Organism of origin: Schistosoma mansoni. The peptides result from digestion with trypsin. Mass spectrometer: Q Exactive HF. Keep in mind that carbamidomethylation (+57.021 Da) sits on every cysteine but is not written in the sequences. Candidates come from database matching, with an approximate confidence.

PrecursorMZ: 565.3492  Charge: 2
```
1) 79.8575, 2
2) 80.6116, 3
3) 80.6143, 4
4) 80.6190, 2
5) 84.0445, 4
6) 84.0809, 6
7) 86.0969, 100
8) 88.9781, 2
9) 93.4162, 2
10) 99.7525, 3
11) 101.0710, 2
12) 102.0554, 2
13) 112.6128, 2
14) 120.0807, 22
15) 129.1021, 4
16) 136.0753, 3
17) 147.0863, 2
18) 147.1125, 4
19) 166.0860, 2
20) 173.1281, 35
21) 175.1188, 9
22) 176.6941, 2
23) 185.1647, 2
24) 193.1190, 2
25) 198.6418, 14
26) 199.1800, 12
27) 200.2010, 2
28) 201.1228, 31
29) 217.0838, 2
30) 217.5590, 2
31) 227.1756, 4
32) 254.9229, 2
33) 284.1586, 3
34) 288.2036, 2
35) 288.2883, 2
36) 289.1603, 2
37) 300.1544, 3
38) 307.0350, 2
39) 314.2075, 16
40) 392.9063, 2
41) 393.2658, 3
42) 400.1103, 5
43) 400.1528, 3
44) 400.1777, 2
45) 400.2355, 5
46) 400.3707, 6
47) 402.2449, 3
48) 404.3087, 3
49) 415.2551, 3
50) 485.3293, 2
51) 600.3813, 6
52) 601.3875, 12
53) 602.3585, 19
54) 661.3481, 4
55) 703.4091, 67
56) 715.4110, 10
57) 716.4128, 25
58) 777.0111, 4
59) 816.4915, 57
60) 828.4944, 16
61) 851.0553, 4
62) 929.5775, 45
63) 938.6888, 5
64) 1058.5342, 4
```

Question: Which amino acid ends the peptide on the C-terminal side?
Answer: Arginine (R)

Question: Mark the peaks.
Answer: 175.1188 [y(1) +R]; 289.1603 [y(2) +N]; 402.2449 [y(3) +L]; 602.3585 [y(5) +SL]; 703.4091 [y(6) +T]; 816.4915 [y(7) +I]; 929.5775 [y(8) +I]; 201.1228 [b(2) +SI]; 314.2075 [b(3) +I]; 400.2355 [y(7)-NH3²⁺]; 173.1281 [a(2)]; 199.1800 [internal II-CO]; 227.1756 [internal II]; 415.2551 [internal IITS]; 86.0969 [imm L/I]

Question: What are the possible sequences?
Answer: SIIITSLLNR
Match confidence: 99%
Likely interfering peptide: ADLLDQALLR, 2+, precursor 564.32. Ions: 288.2036 [y(2)]; 300.1544 [b(3)]; 600.3813 [y(5)]; 715.4110 [y(6)]; 828.4944 [y(7)]